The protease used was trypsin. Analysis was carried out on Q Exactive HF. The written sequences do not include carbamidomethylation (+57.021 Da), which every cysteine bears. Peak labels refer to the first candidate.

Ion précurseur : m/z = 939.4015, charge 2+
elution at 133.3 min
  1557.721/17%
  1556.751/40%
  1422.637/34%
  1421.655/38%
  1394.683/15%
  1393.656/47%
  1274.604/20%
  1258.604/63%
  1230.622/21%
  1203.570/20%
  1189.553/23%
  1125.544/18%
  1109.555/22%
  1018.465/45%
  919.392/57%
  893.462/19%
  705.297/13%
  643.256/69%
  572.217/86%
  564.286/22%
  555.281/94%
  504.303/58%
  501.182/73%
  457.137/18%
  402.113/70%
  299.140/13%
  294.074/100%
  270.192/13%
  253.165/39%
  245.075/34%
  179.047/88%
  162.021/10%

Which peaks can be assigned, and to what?
y(1) +C: 179.047
y(2) +D: 294.074
y(3) +Y: 457.137
b(2) +LR: 270.192
b(4) +PH: 504.303
b(7) +PYE: 893.462
b(9) 2+ +FS: 564.286
b(10) +M: 1258.604
b(11) +Y: 1421.655
b(2)-NH3: 253.165
b(9)-H2O: 1109.555
b(9)-H2O 2+: 555.281

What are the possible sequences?
LRPHPYEFSMYYDC
Estimated confidence: secure, 99%